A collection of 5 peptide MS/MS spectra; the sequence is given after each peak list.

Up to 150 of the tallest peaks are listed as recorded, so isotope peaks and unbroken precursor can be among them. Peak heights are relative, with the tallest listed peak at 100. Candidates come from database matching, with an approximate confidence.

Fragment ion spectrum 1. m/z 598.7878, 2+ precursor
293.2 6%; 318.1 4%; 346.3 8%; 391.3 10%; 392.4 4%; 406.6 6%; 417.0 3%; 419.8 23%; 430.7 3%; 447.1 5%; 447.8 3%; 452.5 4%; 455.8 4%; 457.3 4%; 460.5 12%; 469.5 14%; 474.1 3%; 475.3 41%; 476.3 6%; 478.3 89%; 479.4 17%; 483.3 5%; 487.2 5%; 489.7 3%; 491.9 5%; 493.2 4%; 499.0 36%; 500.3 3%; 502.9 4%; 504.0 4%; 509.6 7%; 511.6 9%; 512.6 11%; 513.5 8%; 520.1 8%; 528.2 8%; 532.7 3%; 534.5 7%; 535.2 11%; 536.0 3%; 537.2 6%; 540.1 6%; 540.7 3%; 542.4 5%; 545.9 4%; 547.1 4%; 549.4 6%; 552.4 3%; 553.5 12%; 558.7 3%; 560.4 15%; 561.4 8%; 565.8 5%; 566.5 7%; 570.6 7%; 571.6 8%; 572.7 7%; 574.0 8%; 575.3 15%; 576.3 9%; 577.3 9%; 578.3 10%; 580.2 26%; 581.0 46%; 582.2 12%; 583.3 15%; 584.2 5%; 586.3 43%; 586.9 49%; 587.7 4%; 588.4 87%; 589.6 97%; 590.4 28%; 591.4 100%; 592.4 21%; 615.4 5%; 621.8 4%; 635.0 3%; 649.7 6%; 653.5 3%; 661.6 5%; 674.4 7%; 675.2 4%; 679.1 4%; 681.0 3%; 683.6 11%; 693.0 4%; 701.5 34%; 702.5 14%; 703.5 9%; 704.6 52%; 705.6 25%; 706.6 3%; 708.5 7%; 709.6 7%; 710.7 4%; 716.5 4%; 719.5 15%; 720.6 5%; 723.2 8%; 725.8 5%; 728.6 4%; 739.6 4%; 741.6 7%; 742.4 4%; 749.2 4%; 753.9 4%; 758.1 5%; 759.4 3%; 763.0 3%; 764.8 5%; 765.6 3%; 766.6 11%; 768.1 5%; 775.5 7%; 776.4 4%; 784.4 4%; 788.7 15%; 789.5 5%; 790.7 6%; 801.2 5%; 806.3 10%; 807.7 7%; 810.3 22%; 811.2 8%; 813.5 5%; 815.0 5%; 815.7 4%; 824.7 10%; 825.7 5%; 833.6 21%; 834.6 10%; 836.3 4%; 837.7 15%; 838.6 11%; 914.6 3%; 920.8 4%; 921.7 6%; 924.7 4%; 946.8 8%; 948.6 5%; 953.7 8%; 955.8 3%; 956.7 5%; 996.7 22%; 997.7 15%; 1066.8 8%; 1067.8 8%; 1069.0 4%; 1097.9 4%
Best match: EAYEILSDEK 99%
Explained intensity: 43%; Cleavages seen: 6 of 9; Observed mass: 1195.561 Da
Identified fragments: 591.4 [y5] | 589.6 [parent-H2O^2+] | 478.3 [y4] | 588.4 [b5-H2O] | 704.6 [y6] | 475.3 [b4-H2O] | 499.0 [y8^2+] | 701.5 [b6-H2O] | 705.6 [y6 13C] | 996.7 [y8] | 833.6 [y7] | 592.4 [y5 13C] | 479.4 [y4 13C] | 997.7 [y8 13C] | 719.5 [b6] | 702.5 [b6-H2O 13C] | 834.6 [y7 13C] | 391.3 [y3] | 346.3 [b3-H2O] | 476.3 [b4-H2O 13C] | 720.6 [b6 13C] | 392.4 [y3 13C]

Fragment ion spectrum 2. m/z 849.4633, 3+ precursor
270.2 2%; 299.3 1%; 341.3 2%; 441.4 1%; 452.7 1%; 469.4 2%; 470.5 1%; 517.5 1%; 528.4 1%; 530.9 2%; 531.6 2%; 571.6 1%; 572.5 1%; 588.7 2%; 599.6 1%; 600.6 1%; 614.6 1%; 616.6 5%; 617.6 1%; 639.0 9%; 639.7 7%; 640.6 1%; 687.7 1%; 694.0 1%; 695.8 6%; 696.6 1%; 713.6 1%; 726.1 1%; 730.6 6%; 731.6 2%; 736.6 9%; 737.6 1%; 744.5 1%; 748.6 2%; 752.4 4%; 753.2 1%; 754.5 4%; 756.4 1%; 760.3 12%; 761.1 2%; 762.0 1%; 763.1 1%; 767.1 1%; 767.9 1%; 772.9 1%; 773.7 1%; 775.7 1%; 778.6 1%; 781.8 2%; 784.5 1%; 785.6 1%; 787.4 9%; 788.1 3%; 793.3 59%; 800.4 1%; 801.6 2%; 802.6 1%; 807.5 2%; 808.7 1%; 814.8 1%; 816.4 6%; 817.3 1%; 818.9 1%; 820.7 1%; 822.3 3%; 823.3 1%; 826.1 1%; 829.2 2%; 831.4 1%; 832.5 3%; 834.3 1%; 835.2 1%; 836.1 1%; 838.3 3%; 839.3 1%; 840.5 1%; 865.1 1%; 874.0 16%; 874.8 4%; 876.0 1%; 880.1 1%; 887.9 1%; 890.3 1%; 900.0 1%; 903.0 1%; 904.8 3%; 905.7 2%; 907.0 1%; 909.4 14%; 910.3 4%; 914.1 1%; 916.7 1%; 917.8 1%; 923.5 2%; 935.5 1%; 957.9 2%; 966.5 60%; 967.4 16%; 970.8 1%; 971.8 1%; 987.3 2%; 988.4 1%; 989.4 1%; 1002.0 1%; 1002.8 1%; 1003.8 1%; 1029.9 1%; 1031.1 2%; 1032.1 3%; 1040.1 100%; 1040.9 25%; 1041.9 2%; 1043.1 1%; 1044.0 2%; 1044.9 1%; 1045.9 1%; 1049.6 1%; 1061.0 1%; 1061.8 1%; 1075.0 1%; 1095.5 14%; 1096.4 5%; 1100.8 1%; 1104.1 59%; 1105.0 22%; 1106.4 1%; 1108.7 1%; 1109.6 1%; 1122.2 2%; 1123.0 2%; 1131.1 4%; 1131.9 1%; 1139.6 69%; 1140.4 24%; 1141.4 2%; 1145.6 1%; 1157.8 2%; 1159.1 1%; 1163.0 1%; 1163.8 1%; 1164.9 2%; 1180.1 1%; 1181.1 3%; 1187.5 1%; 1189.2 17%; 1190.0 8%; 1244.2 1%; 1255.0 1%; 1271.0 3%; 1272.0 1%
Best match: AVVAQFNADQLLTDRPYVSALVR 99%
Explained intensity: 4%; Cleavages seen: 5 of 22; Observed mass: 2545.368 Da
Identified fragments: 909.4 [y16^2+] | 639.0 [y11^2+] | 530.9 [y9^2+] | 801.6 [b8] | 469.4 [b5] | 802.6 [b8 13C] | 470.5 [b5 13C]

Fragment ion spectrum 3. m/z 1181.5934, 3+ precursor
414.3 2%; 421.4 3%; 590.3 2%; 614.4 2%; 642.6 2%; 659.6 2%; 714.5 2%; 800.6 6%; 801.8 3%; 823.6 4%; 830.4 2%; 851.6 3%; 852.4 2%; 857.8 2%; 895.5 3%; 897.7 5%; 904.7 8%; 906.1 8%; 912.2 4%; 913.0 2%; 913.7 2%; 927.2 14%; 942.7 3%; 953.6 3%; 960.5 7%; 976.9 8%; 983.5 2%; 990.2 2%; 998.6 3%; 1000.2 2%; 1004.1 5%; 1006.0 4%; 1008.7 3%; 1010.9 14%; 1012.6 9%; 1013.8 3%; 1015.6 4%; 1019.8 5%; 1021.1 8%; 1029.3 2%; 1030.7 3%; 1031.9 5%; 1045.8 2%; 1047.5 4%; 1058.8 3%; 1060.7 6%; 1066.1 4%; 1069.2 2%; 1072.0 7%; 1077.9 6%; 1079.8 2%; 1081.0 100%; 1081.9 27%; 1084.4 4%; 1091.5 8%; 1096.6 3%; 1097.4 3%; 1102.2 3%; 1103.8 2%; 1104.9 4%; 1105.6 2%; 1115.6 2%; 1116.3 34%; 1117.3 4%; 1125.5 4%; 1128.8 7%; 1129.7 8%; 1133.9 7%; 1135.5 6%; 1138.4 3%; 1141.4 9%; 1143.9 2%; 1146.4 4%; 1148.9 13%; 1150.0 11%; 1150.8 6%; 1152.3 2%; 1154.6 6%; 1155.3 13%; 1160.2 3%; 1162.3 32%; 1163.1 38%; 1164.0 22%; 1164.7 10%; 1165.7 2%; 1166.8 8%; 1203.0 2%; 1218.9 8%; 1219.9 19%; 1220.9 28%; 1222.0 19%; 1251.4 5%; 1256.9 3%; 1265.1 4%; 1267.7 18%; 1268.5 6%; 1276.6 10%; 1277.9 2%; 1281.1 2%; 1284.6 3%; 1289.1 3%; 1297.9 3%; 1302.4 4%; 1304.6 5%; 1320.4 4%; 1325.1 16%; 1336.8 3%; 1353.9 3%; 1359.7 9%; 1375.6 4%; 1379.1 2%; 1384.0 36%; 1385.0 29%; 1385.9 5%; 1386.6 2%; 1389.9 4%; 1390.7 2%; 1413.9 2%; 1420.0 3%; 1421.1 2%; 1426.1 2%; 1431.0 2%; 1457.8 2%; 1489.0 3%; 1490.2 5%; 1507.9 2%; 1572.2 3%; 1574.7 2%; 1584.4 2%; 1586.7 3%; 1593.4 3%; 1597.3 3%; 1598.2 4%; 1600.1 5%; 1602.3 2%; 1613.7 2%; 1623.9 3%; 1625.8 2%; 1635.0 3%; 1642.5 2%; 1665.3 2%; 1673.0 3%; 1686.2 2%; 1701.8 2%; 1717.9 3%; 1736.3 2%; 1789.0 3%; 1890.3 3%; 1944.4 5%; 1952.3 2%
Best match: IAGGPLGEVTDPIYPGGSFDPLGLAEDPEAFAELK 90%
Explained intensity: 35%; Cleavages seen: 10 of 34; Observed mass: 3541.758 Da
Identified fragments: 1081.0 [y21^2+] | 1384.0 [b14] | 1162.3 [y22^2+] | 1385.0 [b14 13C] | 1220.9 [b13] | 1219.9 [y11] | 1222.0 [b13 13C] | 1325.1 [y25^2+] | 1010.9 [b11] | 1148.9 [y10] | 1150.0 [y10 13C] | 904.7 [y8] | 1019.8 [y9] | 1600.1 [y15] | 1389.9 [y13] | 1390.7 [y13 13C]

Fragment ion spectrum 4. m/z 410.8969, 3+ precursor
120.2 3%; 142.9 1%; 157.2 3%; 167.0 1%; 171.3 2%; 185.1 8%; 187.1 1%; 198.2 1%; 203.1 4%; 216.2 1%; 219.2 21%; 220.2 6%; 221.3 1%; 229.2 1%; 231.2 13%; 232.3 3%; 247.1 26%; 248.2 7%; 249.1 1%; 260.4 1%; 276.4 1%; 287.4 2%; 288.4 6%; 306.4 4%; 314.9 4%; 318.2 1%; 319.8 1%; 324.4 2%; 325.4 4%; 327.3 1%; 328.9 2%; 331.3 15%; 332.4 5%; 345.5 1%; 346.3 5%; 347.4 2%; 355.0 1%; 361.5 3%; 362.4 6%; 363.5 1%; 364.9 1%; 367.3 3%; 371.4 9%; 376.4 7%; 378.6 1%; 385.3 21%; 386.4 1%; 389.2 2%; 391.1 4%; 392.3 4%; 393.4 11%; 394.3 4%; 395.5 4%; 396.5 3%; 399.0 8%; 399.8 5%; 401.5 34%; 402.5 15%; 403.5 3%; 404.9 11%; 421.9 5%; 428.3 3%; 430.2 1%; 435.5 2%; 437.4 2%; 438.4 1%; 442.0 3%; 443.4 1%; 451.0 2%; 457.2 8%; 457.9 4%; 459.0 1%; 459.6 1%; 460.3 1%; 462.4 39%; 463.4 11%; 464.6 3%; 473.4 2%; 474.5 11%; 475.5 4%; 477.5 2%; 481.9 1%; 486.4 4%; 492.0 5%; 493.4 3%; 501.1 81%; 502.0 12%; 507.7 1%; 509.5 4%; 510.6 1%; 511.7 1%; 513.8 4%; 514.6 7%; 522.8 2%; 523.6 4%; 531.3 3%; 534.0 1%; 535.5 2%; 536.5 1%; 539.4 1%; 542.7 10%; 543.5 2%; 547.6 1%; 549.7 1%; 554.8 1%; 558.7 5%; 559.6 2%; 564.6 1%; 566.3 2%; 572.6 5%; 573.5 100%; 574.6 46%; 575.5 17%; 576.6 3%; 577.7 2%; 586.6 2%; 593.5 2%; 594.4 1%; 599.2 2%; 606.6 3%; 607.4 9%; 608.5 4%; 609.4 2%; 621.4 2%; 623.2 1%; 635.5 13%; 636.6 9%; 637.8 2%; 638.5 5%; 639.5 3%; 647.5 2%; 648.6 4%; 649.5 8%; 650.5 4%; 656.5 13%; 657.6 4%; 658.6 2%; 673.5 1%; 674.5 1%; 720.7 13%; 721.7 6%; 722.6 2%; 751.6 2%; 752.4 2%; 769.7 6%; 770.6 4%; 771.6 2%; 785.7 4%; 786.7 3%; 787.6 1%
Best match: DDSKPLLMAIK 99%
Explained intensity: 23%; Cleavages seen: 5 of 10; Observed mass: 1229.669 Da
Identified fragments: 501.1 [y9^2+] | 462.4 [y4] | 385.3 [b7^2+] | 331.3 [y3] | 231.2 [b2] | 656.5 [b6] | 463.4 [y4 13C] | 393.4 [y7^2+] | 657.6 [b6 13C] | 428.3 [b4-H2O]

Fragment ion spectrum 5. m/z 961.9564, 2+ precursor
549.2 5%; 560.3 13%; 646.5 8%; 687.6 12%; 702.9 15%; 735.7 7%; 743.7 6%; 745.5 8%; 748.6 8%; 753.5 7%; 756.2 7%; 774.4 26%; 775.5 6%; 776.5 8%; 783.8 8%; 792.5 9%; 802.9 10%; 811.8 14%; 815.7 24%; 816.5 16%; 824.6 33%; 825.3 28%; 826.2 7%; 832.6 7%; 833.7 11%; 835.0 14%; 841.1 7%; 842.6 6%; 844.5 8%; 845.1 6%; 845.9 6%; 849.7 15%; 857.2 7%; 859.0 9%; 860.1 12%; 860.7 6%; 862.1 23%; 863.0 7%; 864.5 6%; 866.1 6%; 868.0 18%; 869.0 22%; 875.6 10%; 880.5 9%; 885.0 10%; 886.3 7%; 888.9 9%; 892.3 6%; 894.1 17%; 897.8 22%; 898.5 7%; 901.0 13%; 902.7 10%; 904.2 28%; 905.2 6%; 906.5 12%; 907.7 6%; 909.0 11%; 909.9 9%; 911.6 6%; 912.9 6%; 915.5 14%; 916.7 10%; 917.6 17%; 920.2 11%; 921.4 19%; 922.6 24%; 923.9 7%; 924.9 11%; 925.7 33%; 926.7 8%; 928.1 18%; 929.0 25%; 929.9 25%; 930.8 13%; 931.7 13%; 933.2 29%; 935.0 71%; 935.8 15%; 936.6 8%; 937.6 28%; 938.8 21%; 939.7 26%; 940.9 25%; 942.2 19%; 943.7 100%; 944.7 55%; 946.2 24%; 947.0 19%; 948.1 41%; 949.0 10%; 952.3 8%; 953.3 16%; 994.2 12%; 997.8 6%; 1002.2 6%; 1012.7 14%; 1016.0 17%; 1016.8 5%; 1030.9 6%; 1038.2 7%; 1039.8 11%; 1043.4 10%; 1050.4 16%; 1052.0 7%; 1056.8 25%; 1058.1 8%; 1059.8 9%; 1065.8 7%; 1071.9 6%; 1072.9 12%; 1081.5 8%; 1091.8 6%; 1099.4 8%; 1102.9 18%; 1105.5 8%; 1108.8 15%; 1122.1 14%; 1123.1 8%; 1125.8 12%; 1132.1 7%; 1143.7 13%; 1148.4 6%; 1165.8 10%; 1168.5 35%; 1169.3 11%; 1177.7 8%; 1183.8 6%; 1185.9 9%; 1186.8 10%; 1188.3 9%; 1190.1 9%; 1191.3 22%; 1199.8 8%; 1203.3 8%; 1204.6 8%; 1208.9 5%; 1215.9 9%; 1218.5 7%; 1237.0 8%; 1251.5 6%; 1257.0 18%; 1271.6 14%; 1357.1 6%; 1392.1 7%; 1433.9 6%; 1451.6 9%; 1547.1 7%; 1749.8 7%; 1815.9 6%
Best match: TSSPFM[Oxidation]AELQQQQQQR 99%
Explained intensity: 19%; Cleavages seen: 8 of 15; Observed mass: 1921.898 Da
Identified fragments: 943.7 [y7] | 944.7 [y7 13C] | 925.7 [y7-H2O] | 824.6 [y13^2+] | 1056.8 [y8] | 815.7 [y6] | 1257.0 [y10] | 953.3 [parent-H2O^2+] | 816.5 [y6 13C] | 1108.8 [b10] | 687.6 [y5] | 1039.8 [y8-NH3] | 1185.9 [y9] | 926.7 [y7-H2O 13C] | 1091.8 [b10-NH3] | 911.6 [y15^2+]

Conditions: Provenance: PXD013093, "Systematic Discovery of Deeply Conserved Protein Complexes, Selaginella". The sample under study is from Selaginella moellendorffii. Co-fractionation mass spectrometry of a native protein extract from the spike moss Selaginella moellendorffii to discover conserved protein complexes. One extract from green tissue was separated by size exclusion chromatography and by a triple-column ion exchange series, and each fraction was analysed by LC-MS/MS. Enzymatic digestion was performed using trypsin. The spectra were recorded on Orbitrap Fusion Lumos. Fragment tolerance: 0.5 m/z.